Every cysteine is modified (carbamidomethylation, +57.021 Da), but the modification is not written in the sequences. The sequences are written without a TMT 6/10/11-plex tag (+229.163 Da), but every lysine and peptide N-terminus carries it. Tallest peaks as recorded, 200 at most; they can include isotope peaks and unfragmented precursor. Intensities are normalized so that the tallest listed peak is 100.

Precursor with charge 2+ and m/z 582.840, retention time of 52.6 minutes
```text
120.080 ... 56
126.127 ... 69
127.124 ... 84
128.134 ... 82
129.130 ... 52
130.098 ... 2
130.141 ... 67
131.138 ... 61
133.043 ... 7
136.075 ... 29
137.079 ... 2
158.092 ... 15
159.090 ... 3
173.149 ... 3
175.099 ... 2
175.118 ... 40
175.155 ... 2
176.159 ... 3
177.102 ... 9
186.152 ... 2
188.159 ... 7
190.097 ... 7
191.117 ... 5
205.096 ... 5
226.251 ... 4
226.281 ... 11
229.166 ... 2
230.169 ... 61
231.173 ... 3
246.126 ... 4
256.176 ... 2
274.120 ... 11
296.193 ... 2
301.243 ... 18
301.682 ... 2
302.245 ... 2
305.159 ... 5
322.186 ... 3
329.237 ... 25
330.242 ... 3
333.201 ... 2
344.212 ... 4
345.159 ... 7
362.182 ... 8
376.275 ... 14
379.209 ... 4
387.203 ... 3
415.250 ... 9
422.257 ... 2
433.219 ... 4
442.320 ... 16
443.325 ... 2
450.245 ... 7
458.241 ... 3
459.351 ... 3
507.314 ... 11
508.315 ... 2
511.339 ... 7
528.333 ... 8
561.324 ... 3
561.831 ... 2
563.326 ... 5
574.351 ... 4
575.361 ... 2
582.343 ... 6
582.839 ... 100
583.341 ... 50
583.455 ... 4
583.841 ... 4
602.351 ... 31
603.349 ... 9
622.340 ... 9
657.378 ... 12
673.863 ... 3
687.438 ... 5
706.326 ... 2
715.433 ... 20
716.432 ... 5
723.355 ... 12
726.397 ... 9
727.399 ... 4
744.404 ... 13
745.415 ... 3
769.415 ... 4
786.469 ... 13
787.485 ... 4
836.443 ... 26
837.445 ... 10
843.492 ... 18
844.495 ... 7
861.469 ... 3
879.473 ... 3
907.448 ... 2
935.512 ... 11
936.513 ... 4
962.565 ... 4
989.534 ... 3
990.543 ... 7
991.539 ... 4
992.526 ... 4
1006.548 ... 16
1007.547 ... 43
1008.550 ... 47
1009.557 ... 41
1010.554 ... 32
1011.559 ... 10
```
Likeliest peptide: VLCLAGFR
Certainty: 99%
PTMs: only the fixed ones
Elemental formula: C50[13C]4H90N13[15N]O12S
Theoretical neutral mass: 1163.6688 Da
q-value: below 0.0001
Species: Homo sapiens
Observed mass: 1163.665 Da
Order taken from the database: none
Peak labels: 120.08 -> F immonium, 126.13 -> reporter, 127.12 -> reporter, 128.13 -> reporter, 129.13 -> reporter, 130.14 -> reporter, 131.14 -> reporter, 133.04 -> C(cam) immonium, 158.09 -> y1-NH3, 175.12 -> y1, 177.10 -> int. GF-CO, 205.10 -> int. GF, 230.17 -> intact tag, 231.17 -> intact tag M+1, 246.13 -> int. LC-CO, 274.12 -> int. LC, 301.24 -> a1, 302.25 -> a1 M+1, 305.16 -> y2-NH3, 322.19 -> y2, 329.24 -> b1, 330.24 -> b1 M+1, 345.16 -> int. CLA, 362.18 -> y6++, 379.21 -> y3, 387.20 -> int. LCL, 433.22 -> y4-NH3, 442.32 -> b2, 443.33 -> b2 M+1, 450.25 -> y4, 458.24 -> int. LCLA, 563.33 -> y5, 574.35 -> a3, 582.84 -> prec++, 583.34 -> prec++ M+1, 583.84 -> prec++ M+2, 602.35 -> b3, 603.35 -> b3 M+1, 687.44 -> a4, 706.33 -> y6-NH3, 715.43 -> b4, 716.43 -> b4 M+1, 723.36 -> y6, 786.47 -> b5, 836.44 -> y7, 837.45 -> y7 M+1, 843.49 -> b6, 844.50 -> b6 M+1

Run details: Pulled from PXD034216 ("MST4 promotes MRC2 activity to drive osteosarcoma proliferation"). Organism: Homo sapiens. Recorded for this sample: strain: SaOS-2; material: osteosarcoma cells; tmt mix: MST4 overexpression and empty vector control, three replicates each. The enzyme used for digestion was trypsin. Fragmentation was carried out by HCD, with Orbitrap Fusion as the instrument.